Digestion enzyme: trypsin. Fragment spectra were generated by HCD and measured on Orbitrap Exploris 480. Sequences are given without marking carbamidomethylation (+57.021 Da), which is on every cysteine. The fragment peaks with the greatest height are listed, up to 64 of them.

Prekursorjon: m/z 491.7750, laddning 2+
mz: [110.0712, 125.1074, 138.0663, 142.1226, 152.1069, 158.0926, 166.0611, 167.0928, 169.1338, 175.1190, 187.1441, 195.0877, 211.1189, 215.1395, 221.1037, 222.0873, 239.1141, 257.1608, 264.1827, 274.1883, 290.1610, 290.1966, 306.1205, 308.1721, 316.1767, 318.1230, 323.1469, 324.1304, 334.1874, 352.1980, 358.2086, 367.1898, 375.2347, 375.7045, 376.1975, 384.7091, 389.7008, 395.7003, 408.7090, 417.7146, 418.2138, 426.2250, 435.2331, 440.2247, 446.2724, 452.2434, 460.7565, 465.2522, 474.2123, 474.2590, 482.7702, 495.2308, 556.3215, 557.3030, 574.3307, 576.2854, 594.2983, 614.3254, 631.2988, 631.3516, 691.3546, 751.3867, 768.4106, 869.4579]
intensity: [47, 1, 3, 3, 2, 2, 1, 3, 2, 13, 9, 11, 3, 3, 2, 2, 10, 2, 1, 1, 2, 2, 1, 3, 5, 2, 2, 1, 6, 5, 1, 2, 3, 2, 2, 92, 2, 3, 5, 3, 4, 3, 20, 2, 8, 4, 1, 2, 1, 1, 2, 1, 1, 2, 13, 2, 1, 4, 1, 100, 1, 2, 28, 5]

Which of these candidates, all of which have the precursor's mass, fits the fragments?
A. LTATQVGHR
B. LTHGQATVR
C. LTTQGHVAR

LTHGQATVR, listed as B. b and y ions with a match: 6 for A, 13 for B and 7 for C.

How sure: 0.99
Marked peaks: 631.3516 y6 | 384.7091 y7++ | 110.0712 H immonium | 768.4106 y7 | 435.2331 y8++ | 574.3307 y5 | 175.1190 y1 | 195.0877 int. HG | 239.1141 int. TH | 187.1441 a2 | 446.2724 y4 | 334.1874 b3-H2O | 316.1767 y6++ | 352.1980 b3 | 869.4579 y8 | 614.3254 y6-NH3 | 215.1395 b2 | 167.0928 int. HG-CO | 211.1189 int. TH-CO | 375.2347 y3 | 426.2250 y8-H2O++ | 221.1037 int. TH-H2O | 375.7045 y7-H2O++ | 158.0926 y1-NH3 | 376.1975 y7-NH3++ | 482.7702 parent-H2O++ | 257.1608 y2-NH3 | 751.3867 y7-NH3 | 323.1469 int. HGQ | 557.3030 y5-NH3 | 358.2086 y3-NH3 | 274.1883 y2 | 691.3546 b7-H2O | 556.3215 y5-H2O